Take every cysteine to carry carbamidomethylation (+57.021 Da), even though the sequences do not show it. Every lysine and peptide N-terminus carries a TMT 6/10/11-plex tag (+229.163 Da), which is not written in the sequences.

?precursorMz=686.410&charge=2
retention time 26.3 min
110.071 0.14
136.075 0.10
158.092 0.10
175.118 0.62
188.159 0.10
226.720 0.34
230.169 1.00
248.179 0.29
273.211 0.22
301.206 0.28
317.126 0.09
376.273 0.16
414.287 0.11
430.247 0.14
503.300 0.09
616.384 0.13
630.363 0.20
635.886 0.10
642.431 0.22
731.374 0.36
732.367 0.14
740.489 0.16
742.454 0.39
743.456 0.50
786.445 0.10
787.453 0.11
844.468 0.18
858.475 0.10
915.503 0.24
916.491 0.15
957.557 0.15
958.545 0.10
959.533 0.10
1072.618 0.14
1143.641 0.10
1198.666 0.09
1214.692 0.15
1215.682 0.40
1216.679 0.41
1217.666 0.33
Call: ALTN[Deamidated]GVLGIQR (very strong)
Intensity explained: 34%
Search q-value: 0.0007
Neutral mass: 1370.805 Da
Labelled peaks: 230.169 (cleaved tag), 175.118 (y1), 742.454 (y7), 301.206 (b1), 273.211 (a1), 630.363 (b4), 414.287 (b2), 786.445 (b6), 158.092 (y1-NH3)

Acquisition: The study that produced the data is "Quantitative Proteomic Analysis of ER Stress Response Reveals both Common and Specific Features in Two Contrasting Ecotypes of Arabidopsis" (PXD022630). The specimen is from Arabidopsis thaliana. Sample details: material: whole seedlings. Cleaved with trypsin. Fragment spectra were generated by HCD and measured on Q Exactive.